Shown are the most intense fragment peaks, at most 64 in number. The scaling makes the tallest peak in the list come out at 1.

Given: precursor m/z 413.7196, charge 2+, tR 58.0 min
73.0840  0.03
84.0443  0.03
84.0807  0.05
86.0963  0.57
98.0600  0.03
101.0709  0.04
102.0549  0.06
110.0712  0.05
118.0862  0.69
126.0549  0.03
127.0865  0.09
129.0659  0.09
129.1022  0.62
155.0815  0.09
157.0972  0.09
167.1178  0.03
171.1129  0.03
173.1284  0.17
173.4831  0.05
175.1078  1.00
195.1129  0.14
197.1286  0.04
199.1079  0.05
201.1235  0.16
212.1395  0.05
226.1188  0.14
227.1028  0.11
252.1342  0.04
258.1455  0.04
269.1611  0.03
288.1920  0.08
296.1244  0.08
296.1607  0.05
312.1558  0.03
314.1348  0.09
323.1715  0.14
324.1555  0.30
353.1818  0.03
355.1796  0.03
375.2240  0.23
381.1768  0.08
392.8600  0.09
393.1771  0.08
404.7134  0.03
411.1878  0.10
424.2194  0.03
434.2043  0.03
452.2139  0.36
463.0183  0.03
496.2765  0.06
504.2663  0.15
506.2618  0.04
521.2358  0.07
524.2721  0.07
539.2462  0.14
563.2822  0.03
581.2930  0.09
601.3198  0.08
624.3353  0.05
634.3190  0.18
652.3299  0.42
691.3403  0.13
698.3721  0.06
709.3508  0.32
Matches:
1) AGPPESLGV: 99%
Modifications: none; Calculated mass: 825.4232 Da; Mass error: +1.7 ppm; Order taken from the database: A1-G2
Ions assigned:
  84.0443 E-H2O immonium
  86.0963 L/I immonium
  101.0709 a2+
  102.0549 E immonium
  118.0862 y1+
  127.0865 internal GP-CO
  129.0659 b2+
  155.0815 internal GP
  157.0972 y2-H2O+
  167.1178 internal PP-CO
  171.1129 internal LG
  173.1284 internal SL-CO
  175.1078 y2+
  195.1129 internal PP
  199.1079 internal PE-CO
  201.1235 internal SL
  226.1188 b3+
  227.1028 internal PE
  252.1342 internal GPP
  258.1455 internal SLG
  288.1920 y3+
  296.1244 internal PES-H2O
  314.1348 internal PES
  323.1715 b4+
  324.1555 internal PPE
  375.2240 y4+
  381.1768 internal GPPE
  404.7134 precursor-H2O++
  411.1878 internal PPES
  424.2194 a5+
  434.2043 b5-H2O+
  452.2139 b5+
  504.2663 y5+
  521.2358 b6-H2O+
  524.2721 internal PPESL
  539.2462 b6+
  581.2930 internal PPESLG
  601.3198 y6+
  624.3353 a7+
  634.3190 b7-H2O+
  652.3299 b7+
  691.3403 b8-H2O+
  698.3721 y7+
  709.3508 b8+

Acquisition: The sample comes from Homo sapiens. Sample conditions: run type: fraction series; strain: SK-N-MC expressing HLA-A*02:01; material: cells; health: Ewing sarcoma; treatment: interferon gamma; dose: 100 IU/mL; time: 24 h; extract: HLA class I peptides (bb7.2 immunoprecipitation); fraction: 5. Measurement was carried out with no protease digestion. The peptide ions were fragmented by HCD; the mass spectrometer was Orbitrap Fusion.